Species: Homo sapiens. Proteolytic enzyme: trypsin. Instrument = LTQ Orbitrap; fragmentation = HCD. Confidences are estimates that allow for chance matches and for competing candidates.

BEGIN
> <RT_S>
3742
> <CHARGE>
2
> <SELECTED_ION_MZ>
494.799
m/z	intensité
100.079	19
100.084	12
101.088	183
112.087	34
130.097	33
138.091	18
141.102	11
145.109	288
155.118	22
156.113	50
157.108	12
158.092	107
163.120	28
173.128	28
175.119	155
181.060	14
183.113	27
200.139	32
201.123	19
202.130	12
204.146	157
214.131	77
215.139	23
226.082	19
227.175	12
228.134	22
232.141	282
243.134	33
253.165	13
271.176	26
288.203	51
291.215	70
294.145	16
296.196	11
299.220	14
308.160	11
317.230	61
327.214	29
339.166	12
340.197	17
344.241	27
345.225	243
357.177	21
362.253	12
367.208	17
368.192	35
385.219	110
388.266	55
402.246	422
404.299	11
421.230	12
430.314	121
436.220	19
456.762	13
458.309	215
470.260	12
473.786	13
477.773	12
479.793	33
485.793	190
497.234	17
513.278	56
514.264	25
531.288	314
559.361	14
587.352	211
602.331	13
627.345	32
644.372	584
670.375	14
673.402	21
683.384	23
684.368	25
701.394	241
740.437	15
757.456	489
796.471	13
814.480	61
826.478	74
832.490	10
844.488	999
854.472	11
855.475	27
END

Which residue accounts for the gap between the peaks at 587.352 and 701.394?
Measured gap 114.042 versus residue mass 114.043: a match to asparagine (N).

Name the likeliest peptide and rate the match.
(+144.10)-SILENLR (confidence 0.99)

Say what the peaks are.
  112.09 Imm-R-NH3
  145.11 cleaved tag
  157.11 y1-H2O
  158.09 y1-NH3
  175.12 y1
  200.14 NL-CO internal
  204.15 a1
  215.14 LE-CO internal
  227.18 IL internal
  228.13 NL internal
  232.14 b1
  243.13 LE internal
  271.18 y2-NH3
  288.20 y2
  317.23 a2
  327.21 b2-H2O
  339.17 LEN-H2O internal
  345.23 b2
  357.18 LEN internal
  385.22 y3-NH3
  402.25 y3
  430.31 a3
  458.31 b3
  470.26 ILEN internal
  485.79 prec-H2O++
  513.28 y4-H2O
  514.26 y4-NH3
  531.29 y4
  559.36 a4
  587.35 b4
  627.35 y5-NH3
  644.37 y5
  673.40 a5
  683.38 b5-H2O
  684.37 b5-NH3
  701.39 b5
  740.44 y6-NH3
  757.46 y6
  796.47 b6-H2O
  814.48 b6

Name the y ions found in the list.
y1, y2, y3, y4, y5 and y6.